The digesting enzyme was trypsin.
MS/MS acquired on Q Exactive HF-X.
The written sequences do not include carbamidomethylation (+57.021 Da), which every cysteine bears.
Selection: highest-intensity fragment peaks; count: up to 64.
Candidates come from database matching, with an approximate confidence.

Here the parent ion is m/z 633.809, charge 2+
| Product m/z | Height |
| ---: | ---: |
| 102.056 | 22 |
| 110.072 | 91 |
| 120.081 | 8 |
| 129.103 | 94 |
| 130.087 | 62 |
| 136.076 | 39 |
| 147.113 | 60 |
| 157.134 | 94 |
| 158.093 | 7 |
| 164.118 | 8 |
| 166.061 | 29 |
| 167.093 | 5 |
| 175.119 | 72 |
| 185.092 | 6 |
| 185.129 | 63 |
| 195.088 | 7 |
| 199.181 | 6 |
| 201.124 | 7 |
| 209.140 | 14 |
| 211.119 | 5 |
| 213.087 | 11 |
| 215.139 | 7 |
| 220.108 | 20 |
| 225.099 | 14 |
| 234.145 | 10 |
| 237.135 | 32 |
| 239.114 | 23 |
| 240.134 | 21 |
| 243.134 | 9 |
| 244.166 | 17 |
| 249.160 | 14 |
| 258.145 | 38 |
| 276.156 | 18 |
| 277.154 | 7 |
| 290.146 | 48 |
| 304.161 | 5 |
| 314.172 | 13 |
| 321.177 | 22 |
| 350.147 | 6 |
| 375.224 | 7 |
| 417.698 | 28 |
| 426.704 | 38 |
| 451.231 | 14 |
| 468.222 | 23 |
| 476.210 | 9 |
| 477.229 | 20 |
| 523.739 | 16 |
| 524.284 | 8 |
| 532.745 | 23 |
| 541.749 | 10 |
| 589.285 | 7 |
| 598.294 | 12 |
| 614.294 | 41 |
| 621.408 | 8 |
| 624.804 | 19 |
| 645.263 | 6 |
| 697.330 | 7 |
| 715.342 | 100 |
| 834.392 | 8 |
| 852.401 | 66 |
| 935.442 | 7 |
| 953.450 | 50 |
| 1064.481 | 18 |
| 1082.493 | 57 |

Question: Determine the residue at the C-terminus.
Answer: It is arginine (R).

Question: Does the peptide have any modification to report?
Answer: No modifications to list.

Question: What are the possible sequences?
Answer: ALETHTYFER (prob. 0.99)

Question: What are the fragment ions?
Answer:
- y1, 175.119
- y2, 304.161
- y3, 451.231
- y4, 614.294
- y5, 715.342
- y6, 852.401
- y6++, 426.704
- y7, 953.450
- y7++, 477.229
- y8, 1082.493
- y8++, 541.749
- y9++, 598.294
- b2, 185.129
- b3, 314.172
- y1-NH3, 158.093
- y5-H2O, 697.330
- y6-H2O, 834.392
- y6-H2O++, 417.698
- y7-H2O, 935.442
- y7-H2O++, 468.222
- y8-H2O, 1064.481
- y8-H2O++, 532.745
- y9-H2O++, 589.285
- a2, 157.134
- precursor-H2O++, 624.804
- internal-TH-CO, 211.119
- internal-LE-CO, 215.139
- internal-TH, 239.114
- internal-LE, 243.134
- immonium E, 102.056
- immonium H, 110.072
- immonium F, 120.081
- immonium Y, 136.076